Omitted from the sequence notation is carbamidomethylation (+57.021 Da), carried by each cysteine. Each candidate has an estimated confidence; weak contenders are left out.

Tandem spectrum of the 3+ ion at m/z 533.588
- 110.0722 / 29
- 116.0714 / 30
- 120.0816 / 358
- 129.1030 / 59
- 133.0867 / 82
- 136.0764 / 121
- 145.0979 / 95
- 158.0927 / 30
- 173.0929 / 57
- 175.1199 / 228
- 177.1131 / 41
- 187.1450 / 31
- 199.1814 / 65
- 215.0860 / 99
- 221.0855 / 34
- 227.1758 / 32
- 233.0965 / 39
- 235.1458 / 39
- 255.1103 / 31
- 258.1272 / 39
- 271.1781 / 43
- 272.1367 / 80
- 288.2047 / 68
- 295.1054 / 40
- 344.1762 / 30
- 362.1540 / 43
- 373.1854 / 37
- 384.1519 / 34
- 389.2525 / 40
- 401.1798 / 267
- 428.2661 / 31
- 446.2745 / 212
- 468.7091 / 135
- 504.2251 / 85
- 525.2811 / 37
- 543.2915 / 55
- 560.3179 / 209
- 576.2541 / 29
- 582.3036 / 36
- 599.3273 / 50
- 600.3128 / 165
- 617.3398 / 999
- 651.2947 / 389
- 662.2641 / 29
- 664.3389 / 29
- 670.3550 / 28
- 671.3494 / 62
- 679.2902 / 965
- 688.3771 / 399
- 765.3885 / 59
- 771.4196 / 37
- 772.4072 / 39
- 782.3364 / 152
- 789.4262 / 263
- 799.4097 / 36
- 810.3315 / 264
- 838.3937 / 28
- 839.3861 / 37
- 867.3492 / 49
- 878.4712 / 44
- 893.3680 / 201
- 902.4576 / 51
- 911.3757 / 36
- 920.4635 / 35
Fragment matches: 120.0816 (immonium F) | 145.0979 (int. TA-CO) | 158.0927 (y1-NH3) | 173.0929 (int. TA) | 175.1199 (y1) | 215.0860 (int. MT-H2O) | 233.0965 (int. MT) | 255.1103 (b2-NH3) | 271.1781 (y2-NH3) | 272.1367 (b2) | 288.2047 (y2) | 373.1854 (a3) | 384.1519 (b3-NH3) | 389.2525 (y3) | 401.1798 (b3) | 428.2661 (y4-H2O) | 446.2745 (y4) | 543.2915 (y5-NH3) | 560.3179 (y5) | 599.3273 (y6-H2O) | 600.3128 (y6-NH3) | 617.3398 (y6) | 651.2947 (a5) | 662.2641 (b5-NH3) | 671.3494 (y7-NH3) | 679.2902 (b5) | 688.3771 (y7) | 771.4196 (y8-H2O) | 782.3364 (a6) | 789.4262 (y8) | 810.3315 (b6) | 893.3680 (b7-H2O) | 902.4576 (y9-H2O) | 911.3757 (b7) | 920.4635 (y9)
Shortlist:
1) RDEMFMTAGNGTIR (0.99)
Molecular formula: C65H107N21O22S2
Share of listed intensity explained: 82%
Source protein: Cilia- and flagella-associated protein 52 (CFAP52, Q8N1V2)
Position in protein: 170-183
Protein's organism: Homo sapiens
Neutral mass: 1597.742 Da
Order not shown by the fragments: R1-D2, M4-F5

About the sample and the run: The sample under study is from Homo sapiens. For these spectra the fragmentation method was HCD.